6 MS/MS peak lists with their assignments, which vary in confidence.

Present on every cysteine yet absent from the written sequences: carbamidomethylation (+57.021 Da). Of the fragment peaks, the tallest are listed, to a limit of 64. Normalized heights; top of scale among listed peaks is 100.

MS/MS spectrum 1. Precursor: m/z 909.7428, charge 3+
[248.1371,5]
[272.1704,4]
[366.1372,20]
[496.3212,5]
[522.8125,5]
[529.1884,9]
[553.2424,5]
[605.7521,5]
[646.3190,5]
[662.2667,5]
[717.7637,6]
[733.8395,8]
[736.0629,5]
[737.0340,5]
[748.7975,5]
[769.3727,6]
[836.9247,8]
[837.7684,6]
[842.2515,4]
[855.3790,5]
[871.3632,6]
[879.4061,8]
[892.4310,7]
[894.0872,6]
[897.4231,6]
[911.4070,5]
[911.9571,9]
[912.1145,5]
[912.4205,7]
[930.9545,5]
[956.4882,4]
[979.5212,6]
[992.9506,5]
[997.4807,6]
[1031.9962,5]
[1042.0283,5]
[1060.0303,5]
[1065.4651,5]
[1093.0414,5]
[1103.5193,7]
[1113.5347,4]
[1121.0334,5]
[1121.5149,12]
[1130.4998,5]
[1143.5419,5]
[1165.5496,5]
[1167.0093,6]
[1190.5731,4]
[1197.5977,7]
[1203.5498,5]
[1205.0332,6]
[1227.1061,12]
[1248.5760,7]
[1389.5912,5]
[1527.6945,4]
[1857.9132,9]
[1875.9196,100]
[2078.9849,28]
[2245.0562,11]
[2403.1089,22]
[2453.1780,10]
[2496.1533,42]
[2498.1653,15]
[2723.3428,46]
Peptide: no peptide assigned

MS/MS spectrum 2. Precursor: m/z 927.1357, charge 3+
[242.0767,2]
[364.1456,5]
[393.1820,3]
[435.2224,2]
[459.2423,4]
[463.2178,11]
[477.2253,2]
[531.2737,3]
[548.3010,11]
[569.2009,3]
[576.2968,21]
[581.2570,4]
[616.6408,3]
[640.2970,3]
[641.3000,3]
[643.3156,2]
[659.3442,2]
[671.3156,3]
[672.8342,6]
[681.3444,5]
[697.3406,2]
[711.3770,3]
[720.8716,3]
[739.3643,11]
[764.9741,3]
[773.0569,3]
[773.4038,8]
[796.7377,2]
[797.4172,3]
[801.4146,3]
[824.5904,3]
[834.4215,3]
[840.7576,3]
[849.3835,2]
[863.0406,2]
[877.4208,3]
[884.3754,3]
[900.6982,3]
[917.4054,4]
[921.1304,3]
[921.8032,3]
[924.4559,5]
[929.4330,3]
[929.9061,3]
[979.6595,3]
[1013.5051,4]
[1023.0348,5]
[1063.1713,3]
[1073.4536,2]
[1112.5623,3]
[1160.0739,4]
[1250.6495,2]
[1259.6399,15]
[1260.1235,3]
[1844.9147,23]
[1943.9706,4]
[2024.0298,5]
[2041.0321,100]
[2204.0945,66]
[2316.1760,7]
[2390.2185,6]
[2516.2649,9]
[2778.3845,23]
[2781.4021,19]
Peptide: VYEALYPVPQHELQQGQKPDFHR - 0.90
Marked peaks: 459.2423 is y3, 671.3156 is y5, 1112.5623 is y9, 1844.9147 is y15, 1943.9706 is y16, 2041.0321 is y17, 2204.0945 is y18, 796.7377 is y20+++, 463.2178 is b4, 576.2968 is b5, 739.3643 is b6, 834.4215 is b14++, 2024.0298 is y17-NH3, 435.2224 is a4, 921.1304 is precursor-H2O+++

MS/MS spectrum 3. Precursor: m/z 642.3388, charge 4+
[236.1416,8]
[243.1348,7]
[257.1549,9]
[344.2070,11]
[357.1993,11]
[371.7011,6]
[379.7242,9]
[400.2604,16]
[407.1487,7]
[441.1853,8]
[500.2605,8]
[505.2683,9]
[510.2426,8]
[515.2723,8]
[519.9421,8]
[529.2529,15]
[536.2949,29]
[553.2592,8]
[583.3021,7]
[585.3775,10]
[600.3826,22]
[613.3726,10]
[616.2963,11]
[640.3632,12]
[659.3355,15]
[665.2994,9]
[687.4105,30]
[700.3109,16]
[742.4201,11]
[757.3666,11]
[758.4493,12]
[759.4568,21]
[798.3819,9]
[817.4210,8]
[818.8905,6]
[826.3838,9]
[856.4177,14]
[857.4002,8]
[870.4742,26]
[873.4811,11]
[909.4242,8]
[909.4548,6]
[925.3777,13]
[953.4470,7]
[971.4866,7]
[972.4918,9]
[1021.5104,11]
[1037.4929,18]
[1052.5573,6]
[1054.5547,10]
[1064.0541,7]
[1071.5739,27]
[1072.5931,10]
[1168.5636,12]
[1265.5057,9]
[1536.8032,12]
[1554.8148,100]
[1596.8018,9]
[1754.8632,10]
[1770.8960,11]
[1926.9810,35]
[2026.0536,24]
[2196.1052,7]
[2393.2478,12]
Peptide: VGPVSTVGVTDPKEEPTDASSLKPR - 0.90
Marked peaks: 400.2604 is y3, 600.3826 is y5, 687.4105 is y6, 344.2070 is y6++, 758.4493 is y7, 379.7242 is y7++, 873.4811 is y8, 1071.5739 is y10, 536.2949 is y10++, 1554.8148 is y14, 1770.8960 is y16, 1926.9810 is y18, 2026.0536 is y19, 1064.0541 is y20++, 640.3632 is b7, 1054.5547 is y10-NH3, 1536.8032 is y14-H2O, 2196.1052 is y21-H2O, 2393.2478 is y23-NH3, 236.1416 is b3-H2O

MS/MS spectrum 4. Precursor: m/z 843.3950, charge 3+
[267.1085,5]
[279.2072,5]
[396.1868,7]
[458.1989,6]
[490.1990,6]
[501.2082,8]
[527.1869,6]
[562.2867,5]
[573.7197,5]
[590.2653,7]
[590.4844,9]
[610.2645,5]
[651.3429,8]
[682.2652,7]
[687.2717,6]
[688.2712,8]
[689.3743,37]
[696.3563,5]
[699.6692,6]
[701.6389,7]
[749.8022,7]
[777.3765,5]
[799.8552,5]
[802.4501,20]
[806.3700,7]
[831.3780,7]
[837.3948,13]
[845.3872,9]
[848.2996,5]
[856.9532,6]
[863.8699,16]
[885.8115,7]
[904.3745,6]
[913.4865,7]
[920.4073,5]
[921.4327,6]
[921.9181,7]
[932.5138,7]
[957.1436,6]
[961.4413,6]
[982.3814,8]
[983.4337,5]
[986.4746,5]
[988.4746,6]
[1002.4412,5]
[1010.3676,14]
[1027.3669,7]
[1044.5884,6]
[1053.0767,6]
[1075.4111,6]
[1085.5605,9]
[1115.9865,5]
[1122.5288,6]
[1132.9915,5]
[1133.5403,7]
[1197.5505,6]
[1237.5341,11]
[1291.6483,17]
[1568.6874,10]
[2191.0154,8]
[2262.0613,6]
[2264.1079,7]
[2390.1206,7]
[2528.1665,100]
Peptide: HEAYGECYKVSCLEIPGPHGPK - 0.90
Marked peaks: 689.3743 is y7, 802.4501 is y8, 1044.5884 is y10, 1291.6483 is y12, 2191.0154 is y19, 2262.0613 is y20, 267.1085 is b2, 501.2082 is b4, 687.2717 is b6, 1010.3676 is b8, 1237.5341 is b10, 863.8699 is b14++, 920.4073 is b15++, 913.4865 is y9-H2O, 1122.5288 is y20-H2O++, 610.2645 is b10-H2O++, 837.3948 is precursor-H2O+++, 2528.1665 is precursor, 490.1990 is SCLE internal

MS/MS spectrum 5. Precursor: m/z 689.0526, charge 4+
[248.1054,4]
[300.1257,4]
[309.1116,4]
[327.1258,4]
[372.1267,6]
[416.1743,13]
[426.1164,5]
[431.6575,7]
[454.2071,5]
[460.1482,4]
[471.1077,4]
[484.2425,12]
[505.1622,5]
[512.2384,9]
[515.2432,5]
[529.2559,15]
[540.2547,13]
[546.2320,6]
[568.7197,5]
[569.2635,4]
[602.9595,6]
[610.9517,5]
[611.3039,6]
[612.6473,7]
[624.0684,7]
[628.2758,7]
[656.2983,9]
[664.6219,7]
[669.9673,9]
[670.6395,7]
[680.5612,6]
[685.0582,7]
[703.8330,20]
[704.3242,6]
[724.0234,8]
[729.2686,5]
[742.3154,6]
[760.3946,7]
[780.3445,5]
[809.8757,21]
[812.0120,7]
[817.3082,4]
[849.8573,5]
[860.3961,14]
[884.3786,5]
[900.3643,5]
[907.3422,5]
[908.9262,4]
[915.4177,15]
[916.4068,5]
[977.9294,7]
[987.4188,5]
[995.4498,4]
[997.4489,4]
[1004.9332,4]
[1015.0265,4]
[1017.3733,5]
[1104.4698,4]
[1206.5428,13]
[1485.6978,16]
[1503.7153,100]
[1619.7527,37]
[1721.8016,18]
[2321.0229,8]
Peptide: ATENLGCCQTDPSLADEDDKKEEK - 0.90
Marked peaks: 1206.5428 is y10, 703.8330 is y12++, 1503.7153 is y13, 809.8757 is y14++, 540.2547 is y14+++, 860.3961 is y15++, 669.9673 is y17+++, 742.3154 is y19+++, 416.1743 is b4, 529.2559 is b5, 1485.6978 is y13-H2O, 915.4177 is y16-H2O++, 995.4498 is y17-H2O++, 1104.4698 is y19-NH3++, 512.2384 is b5-NH3, 569.2635 is b6-NH3, 1017.3733 is b9-NH3, 484.2425 is PSLAD internal

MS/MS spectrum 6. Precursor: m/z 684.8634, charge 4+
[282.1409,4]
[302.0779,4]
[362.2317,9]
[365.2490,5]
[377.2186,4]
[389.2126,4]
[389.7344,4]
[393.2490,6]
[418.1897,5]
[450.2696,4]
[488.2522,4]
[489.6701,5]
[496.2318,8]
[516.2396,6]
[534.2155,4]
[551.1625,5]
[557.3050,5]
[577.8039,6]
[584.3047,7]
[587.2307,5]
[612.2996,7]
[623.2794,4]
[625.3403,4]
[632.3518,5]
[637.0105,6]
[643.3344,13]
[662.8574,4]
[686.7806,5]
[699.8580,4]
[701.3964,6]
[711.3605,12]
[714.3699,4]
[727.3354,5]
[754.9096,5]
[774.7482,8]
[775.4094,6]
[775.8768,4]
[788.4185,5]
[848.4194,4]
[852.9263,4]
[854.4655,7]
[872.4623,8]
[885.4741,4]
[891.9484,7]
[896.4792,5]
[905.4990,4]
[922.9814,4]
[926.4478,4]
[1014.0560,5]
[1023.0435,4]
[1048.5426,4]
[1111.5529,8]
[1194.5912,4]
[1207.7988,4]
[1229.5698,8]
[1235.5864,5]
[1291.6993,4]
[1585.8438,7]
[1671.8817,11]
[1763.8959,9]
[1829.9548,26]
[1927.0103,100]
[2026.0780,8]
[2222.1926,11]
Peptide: TSAASPPVVPSAEQSRPIVEEELSKK - 0.90
Marked peaks: 1671.8817 is y14, 1829.9548 is y16, 1927.0103 is y17, 2026.0780 is y18, 2222.1926 is y20, 418.1897 is b5, 612.2996 is b7, 711.3605 is b8, 1194.5912 is b13, 584.3047 is a7, 282.1409 is SPP internal, 393.2490 is PPVV internal

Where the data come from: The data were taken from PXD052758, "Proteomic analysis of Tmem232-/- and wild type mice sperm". The specimen is from Mus musculus. Proteolysis was carried out with trypsin. Data acquired on timsTOF Pro. Peaks come from MaxQuant's processed lists, in which most multiply charged fragments are given as 1+.